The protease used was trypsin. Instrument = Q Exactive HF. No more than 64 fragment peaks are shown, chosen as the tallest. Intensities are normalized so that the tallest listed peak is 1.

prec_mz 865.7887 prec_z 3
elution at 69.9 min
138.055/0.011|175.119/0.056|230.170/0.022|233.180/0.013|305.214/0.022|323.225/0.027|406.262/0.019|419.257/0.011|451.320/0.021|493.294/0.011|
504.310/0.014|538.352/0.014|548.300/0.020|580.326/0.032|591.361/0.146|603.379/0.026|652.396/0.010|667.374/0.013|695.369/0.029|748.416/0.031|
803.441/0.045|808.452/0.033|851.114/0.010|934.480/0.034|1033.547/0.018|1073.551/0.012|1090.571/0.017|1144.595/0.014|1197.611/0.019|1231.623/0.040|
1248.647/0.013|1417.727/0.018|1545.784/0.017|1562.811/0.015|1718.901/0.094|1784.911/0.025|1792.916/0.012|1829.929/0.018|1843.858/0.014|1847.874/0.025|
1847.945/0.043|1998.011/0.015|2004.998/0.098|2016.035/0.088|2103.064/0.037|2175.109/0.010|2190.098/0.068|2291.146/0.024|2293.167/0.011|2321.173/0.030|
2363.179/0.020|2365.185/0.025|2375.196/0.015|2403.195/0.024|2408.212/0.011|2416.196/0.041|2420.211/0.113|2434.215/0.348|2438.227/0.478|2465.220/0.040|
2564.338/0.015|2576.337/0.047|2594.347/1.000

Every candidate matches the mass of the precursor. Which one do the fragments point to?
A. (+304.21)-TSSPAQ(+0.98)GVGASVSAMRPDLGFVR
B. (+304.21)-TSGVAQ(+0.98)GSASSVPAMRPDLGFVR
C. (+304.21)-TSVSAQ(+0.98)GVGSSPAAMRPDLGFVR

(A)

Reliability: 98%
Peak assignments: 591.361 (y5), 2004.998 (b18), 1718.901 (y17), 2016.035 (y20), 2190.098 (y22), 175.119 (y1), 803.441 (y7), 1847.945 (y18), 1231.623 (b11-NH3), 2103.064 (y21), 934.480 (b7), 580.326 (b3), 748.416 (b5), 305.214 (cleaved tag), 406.262 (b1), 1829.929 (y18-H2O), 1033.547 (b8), 1090.571 (b9), 1545.784 (y15-NH3), 1562.811 (y15), 1998.011 (y20-H2O), 1248.647 (b11), 1073.551 (b9-NH3), 1792.916 (b16), 493.294 (b2), 2175.109 (b20)